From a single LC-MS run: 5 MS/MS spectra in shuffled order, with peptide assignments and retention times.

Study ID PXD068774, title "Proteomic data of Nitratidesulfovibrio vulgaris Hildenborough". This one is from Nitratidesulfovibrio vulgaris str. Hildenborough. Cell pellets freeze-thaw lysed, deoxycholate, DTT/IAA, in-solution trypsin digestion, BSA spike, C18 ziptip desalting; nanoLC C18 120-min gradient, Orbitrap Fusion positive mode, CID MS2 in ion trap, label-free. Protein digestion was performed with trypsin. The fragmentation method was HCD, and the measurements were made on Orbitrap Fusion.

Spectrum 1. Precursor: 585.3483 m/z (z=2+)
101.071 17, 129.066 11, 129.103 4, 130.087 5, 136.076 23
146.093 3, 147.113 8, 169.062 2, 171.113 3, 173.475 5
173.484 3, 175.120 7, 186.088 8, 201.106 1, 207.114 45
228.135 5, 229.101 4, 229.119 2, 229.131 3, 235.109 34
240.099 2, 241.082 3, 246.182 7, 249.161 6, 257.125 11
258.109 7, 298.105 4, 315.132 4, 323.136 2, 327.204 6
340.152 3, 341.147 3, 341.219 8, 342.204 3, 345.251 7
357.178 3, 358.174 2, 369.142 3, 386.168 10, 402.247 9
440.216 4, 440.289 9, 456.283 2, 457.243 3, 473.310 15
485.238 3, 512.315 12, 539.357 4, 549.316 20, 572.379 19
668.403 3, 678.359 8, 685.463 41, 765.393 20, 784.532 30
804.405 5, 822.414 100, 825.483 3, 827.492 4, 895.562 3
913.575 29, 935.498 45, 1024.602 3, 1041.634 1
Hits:
  AGQEVLVQVVK [near certain]
Fragment ions: 101.071 (a2), 129.066 (b2), 129.103 (y1-18), 130.087 (y1-17), 147.113 (y1), 229.131 (a3), 240.099 (b3-17), 246.182 (y2), 257.125 (b3), 315.132 (int(GQE)), 327.204 (int(VQV)), 341.219 (int(LVQ)), 342.204 (int(EVL)), 345.251 (y3), 357.178 (int(QEV)), 358.174 (a4), 369.142 (b4-17), 386.168 (b4), 440.289 (int(VLVQ)), 456.283 (y4-17), 457.243 (a5), 473.310 (y4), 485.238 (b5), 512.315 (y9-18(2+)), 572.379 (y5), 685.463 (y6), 784.532 (y7), 895.562 (y8-18), 913.575 (y8), 1024.602 (y9-17), 1041.634 (y9)
Likely interfering peptide: AYIGSEFGAVR (2+), giving 175.120 (y1), 235.109 (b2), 402.247 (y4), 549.316 (y5), 678.359 (y6), 765.393 (y7), 822.414 (y8), 935.498 (y9)
Retention time: 54.0 min

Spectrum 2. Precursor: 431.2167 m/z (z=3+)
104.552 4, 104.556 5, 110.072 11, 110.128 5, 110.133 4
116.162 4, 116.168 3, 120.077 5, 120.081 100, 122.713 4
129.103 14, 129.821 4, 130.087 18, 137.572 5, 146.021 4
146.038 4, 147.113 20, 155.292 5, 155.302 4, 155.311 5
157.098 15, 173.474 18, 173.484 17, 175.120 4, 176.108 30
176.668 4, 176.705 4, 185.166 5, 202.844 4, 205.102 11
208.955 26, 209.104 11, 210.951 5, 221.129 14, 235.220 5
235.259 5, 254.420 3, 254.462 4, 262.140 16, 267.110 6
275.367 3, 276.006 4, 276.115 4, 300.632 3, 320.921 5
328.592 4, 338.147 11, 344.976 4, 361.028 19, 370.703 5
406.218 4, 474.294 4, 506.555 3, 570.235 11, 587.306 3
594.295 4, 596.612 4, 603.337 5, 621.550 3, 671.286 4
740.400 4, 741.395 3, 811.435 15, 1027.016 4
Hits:
  FTTMAHEIVDK [near certain]
Fragment ions: 110.072 (immonium H), 120.081 (immonium F), 129.103 (y1-18), 130.087 (y1-17), 147.113 (y1), 221.129 (a2), 262.140 (y2), 338.147 (int(AHE)), 370.703 (y6(2+)), 406.218 (y7(2+)), 474.294 (y4), 603.337 (y5), 740.400 (y6), 811.435 (y7)
Retention time: 58.3 min

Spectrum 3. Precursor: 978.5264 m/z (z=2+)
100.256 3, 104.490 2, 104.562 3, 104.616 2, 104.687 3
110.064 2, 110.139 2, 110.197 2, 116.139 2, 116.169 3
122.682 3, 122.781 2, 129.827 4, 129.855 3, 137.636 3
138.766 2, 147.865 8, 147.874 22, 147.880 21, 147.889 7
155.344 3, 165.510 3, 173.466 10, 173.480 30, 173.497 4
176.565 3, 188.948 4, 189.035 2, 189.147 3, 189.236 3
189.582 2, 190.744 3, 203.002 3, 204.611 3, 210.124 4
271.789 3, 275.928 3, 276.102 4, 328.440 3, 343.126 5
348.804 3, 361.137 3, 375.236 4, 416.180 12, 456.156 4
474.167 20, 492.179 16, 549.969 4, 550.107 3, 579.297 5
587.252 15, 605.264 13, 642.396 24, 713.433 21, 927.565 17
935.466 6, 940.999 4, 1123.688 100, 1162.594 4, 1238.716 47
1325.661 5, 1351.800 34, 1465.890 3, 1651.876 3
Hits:
  SESGMIIDPVTIAPGLTVR [near certain]
Fragment ions: 276.102 (int(SGM)), 343.126 (b4-18), 361.137 (b4), 375.236 (y3), 474.167 (b5-18), 492.179 (b5), 587.252 (b6-18), 605.264 (b6), 642.396 (y6), 713.433 (y7), 927.565 (y9), 1123.688 (y11), 1238.716 (y12), 1351.800 (y13)
Likely interfering peptide: VISFANYNIDQIGSM[+15.9949]IR (2+), giving 579.297 (y5), 935.466 (y8), 1162.594 (y10), 1325.661 (y11)
Retention time: 95.0 min

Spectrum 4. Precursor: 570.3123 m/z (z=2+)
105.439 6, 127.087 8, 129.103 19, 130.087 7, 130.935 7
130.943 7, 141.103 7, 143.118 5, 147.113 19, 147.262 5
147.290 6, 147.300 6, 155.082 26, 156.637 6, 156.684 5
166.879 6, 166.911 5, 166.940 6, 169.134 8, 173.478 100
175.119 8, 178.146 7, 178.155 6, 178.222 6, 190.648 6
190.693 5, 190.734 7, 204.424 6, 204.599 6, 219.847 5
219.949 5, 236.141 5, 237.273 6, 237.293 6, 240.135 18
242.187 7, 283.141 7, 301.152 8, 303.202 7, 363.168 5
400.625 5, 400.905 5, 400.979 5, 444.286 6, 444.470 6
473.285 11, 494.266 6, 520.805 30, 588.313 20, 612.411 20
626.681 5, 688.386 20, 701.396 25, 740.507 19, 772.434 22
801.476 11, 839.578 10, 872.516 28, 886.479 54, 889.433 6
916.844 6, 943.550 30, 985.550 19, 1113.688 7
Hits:
  GPVNALDNALR [near certain]
Fragment ions: 127.087 (a2), 155.082 (b2), 175.119 (y1), 236.141 (b3-18), 473.285 (y4), 588.313 (y5), 701.396 (y6), 772.434 (y7), 886.479 (y8), 985.550 (y9)
Likely interfering peptide: GGSVVKPLVGVK (2+), giving 147.113 (y1), 301.152 (b4), 303.202 (y3), 612.411 (y6), 740.507 (y7), 839.578 (y8)
Retention time: 66.4 min

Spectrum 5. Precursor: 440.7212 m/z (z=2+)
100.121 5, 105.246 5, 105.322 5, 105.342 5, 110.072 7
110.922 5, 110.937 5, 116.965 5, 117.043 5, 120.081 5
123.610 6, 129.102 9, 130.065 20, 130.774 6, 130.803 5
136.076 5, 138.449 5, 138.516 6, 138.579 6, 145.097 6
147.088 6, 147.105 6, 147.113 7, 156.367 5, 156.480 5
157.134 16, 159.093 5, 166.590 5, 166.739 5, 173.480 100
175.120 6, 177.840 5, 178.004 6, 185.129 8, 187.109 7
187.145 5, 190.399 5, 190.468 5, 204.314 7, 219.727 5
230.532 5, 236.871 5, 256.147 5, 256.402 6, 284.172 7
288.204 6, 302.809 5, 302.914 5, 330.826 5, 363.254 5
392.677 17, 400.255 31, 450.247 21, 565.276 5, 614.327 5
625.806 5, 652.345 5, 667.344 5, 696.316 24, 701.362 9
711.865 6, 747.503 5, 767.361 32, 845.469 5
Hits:
  IAMDFQR [near certain]
Fragment ions: 120.081 (immonium F), 157.134 (a2), 175.120 (y1), 185.129 (b2), 450.247 (y3), 565.276 (y4), 696.316 (y5)
Retention time: 36.9 min